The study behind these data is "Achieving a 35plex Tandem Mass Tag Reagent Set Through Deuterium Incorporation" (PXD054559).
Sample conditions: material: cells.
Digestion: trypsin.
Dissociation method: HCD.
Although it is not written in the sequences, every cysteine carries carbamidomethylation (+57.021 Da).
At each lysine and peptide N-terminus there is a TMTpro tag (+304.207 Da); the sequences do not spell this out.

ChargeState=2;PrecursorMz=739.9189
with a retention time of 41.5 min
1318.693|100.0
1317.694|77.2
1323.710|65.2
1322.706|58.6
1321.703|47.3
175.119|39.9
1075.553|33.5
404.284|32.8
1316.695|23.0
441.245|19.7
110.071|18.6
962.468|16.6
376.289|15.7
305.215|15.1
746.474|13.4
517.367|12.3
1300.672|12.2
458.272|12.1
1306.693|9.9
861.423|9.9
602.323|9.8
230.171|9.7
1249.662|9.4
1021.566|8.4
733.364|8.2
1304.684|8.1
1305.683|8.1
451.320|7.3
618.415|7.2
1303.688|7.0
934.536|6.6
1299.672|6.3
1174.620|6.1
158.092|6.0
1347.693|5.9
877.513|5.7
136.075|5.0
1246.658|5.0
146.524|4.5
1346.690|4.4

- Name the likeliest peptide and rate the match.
  VLTQMGSPSVR - confident, 99%

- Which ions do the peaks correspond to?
  158.092 -> y1-NH3 | 175.119 -> y1 | 305.215 -> whole tag | 376.289 -> a1 | 404.284 -> b1 | 441.245 -> y4-NH3 | 458.272 -> y4 | 517.367 -> b2 | 602.323 -> y6 | 618.415 -> b3 | 733.364 -> y7 | 746.474 -> b4 | 861.423 -> y8 | 877.513 -> b5 | 934.536 -> b6 | 962.468 -> y9 | 1021.566 -> b7 | 1075.553 -> y10

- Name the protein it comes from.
  Mothers against decapentaplegic homolog 2 (SMAD2, Q15796), residues 452 to 462.

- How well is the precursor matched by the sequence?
  Error in ppm: -1.0 (calculated m/z 739.9196).

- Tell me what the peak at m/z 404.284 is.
  m/z: 404.284 | Ion: b1 | Description: the first residue (V), charge 1+